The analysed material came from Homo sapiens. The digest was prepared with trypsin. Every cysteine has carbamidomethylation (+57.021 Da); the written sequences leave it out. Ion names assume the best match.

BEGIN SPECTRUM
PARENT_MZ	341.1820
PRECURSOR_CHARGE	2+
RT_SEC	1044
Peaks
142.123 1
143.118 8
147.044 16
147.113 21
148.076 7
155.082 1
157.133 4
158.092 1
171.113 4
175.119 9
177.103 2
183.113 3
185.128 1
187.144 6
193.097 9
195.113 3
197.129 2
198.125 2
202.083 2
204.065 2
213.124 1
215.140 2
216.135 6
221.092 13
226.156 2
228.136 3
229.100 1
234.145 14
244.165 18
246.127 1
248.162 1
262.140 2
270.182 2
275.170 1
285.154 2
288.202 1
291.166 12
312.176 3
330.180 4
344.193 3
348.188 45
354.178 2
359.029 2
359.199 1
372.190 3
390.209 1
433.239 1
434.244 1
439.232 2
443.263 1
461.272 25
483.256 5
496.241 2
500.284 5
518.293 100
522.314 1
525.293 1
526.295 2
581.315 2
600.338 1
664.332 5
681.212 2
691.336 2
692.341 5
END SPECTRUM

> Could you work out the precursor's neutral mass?
It is 680.349 Da, since (m/z − 1.00728) × 2 gives that value.

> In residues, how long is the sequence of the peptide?
Residue count: 7.

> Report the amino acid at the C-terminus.
Lysine [K].

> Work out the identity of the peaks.
- 147.113: y1
- 234.145: y2
- 291.166: y3
- 348.188: y4
- 461.272: y5
- 518.293: y6
- 221.092: b2
- 216.135: y2-18
- 330.180: y4-18
- 443.263: y5-18
- 500.284: y6-18
- 193.097: a2
- 143.118: int(GL-28)
- 171.113: int(GL)
- 202.083: int(GGS)
- 228.136: int(GLG)
- 285.154: int(GLGG)

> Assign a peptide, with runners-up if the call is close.
YGLGGSK
Estimated probability: 99%
Competing matches: none in contention

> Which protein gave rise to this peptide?
Keratin, type II cytoskeletal 6A (KRT6A, P02538), residues 62 to 68 (shared; other genes: 2).

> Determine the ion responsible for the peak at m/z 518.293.
At m/z 518.293 the ion is y6, which denotes the last 6 residues (GLGGSK), charge 1+.

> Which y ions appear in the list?
y1, y2, y3, y4, y5 and y6.

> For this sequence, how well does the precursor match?
The expected m/z is 341.1819, making the error +0.2 ppm.